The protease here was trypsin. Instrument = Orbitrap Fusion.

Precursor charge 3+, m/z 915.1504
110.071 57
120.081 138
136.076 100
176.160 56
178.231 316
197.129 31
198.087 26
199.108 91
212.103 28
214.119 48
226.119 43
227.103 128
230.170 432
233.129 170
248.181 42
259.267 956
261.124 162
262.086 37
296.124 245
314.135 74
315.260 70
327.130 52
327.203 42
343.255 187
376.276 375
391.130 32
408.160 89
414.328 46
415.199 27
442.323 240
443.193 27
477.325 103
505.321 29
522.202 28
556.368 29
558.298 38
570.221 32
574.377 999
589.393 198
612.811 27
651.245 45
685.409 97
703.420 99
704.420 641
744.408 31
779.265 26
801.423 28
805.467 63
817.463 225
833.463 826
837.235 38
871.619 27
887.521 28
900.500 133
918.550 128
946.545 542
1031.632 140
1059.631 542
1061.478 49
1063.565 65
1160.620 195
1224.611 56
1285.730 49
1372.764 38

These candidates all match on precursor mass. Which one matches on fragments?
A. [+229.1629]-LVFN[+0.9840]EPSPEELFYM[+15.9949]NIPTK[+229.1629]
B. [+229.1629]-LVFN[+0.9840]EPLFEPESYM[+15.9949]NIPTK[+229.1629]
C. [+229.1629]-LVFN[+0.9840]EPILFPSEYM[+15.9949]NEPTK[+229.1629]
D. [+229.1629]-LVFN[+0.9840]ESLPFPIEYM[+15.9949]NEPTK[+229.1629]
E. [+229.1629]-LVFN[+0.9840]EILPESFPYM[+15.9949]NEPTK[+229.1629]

Result: E, [+229.1629]-LVFN[+0.9840]EILPESFPYM[+15.9949]NEPTK[+229.1629].

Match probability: 99%
Ions assigned: 376.276 -> y1 | 477.325 -> y2 | 574.377 -> y3 | 703.420 -> y4 | 817.463 -> y5 | 1224.611 -> y8 | 612.811 -> y8^2 | 343.255 -> b1 | 442.323 -> b2 | 589.393 -> b3 | 704.420 -> b4 | 833.463 -> b5 | 946.545 -> b6 | 1059.631 -> b7 | 1285.730 -> b9 | 1372.764 -> b10 | 556.368 -> y3-H2O | 685.409 -> y4-H2O | 900.500 -> y6-CH4SO | 1063.565 -> y7-CH4SO | 1160.620 -> y8-CH4SO | 315.260 -> a1 | 414.328 -> a2 | 805.467 -> a5 | 918.550 -> a6 | 1031.632 -> a7 | 199.108 -> internal-PT | 227.103 -> internal-PE | 233.129 -> internal-PY-CO | 261.124 -> internal-PY | 262.086 -> internal-M[+15.9949]N | 296.124 -> internal-PES-H2O | 314.135 -> internal-PES | 391.130 -> internal-M[+15.9949]NE | 408.160 -> internal-PYM[+15.9949] | 522.202 -> internal-PYM[+15.9949]N | 651.245 -> internal-PYM[+15.9949]NE | 120.081 -> F immonium | 136.076 -> Y immonium | 230.170 -> intact tag